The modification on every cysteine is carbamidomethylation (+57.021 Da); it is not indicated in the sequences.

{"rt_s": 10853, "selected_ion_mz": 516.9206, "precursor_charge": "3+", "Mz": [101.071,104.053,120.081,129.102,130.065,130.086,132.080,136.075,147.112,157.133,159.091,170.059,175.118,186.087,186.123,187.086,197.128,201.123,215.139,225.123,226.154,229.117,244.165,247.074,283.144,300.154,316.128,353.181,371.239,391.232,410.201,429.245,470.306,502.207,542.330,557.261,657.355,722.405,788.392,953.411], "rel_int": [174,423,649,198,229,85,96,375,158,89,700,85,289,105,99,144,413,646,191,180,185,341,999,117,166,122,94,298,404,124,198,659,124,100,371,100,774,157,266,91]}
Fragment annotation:
- 147.11: y1
- 244.17: y2
- 429.25: y4
- 542.33: y5
- 657.36: y6
- 788.39: y7
- 129.10: y1-H2O
- 130.09: y1-NH3
- 226.15: y2-H2O
- 225.12: b2-H2O
- 353.18: b3-H2O
- 410.20: b4-H2O
- 215.14: a2
- 186.09: int QG
- 201.12: int DI-CO
- 229.12: int DI
- 247.07: int MD
- 101.07: imm Q
- 104.05: imm M
- 120.08: imm F
- 159.09: imm W
Putative peptide: ELQGFWMDIGQPK (secure, 99%)
Mods: none | Share of listed intensity explained: 70% | Cleavages seen: 6 of 12 | From protein: Mannose-1-phosphate guanylyltransferase catalytic subunit beta (GMPPB, Q9Y5P6) | Location: 211-223

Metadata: Sample source (organism): Homo sapiens. Experimental condition: material: colorectal tissue, microdissected cells (FFPE); clinical group: cancer. The fragmentation method was HCD.